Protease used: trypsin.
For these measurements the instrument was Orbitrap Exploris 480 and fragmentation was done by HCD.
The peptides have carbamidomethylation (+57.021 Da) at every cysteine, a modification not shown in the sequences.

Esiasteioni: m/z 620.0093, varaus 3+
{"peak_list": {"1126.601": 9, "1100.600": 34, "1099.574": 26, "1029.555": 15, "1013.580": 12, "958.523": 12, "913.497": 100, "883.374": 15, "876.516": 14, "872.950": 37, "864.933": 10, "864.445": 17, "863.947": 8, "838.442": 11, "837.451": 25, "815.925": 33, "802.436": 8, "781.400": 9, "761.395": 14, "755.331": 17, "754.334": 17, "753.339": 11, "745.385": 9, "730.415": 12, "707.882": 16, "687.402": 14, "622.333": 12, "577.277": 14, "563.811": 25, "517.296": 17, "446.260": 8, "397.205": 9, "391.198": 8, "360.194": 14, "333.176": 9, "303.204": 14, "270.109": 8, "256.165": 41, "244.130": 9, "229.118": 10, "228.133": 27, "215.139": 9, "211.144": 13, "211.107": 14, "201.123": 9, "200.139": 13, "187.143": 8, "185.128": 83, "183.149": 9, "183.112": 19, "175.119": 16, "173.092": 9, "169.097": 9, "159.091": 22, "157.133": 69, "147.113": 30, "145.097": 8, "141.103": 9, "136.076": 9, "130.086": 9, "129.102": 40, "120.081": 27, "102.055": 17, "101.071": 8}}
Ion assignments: 147.113 y1 +K, 333.176 y3 +GE, 446.260 y4 +L, 517.296 y5 +A, 687.402 y7 +AV, 913.497 y9 +PE, 1099.574 y10 +W, 745.385 y13++ +FDK, 837.451 y15++ +AL, 185.128 b2 +IA, 256.165 b3 +A, 129.102 y1-H2O, 130.086 y1-NH3, 864.445 y16-NH3++, 157.133 a2, 244.130 internal DK, 391.198 internal FDK, 397.205 internal PEAV, 577.277 internal FDKW, 102.055 Imm-E, 120.081 Imm-F, 159.091 Imm-W
Candidate: IAALFDKWPEAVALGEK
Est. probability: 0.99
Precursor mass error: +1.3 ppm; Intensity explained: 51%; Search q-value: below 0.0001; Stretches of unproven order: I1-A2, F5-K7, P9-E10, A11-V12, G15-E16
Probably co-isolated: INSENSLSHFEALLGVK, charge 3, m/z 619.99; its peaks: 228.133 b2, 303.204 y3, 876.516 y8, 1013.580 y9, 1100.600 y10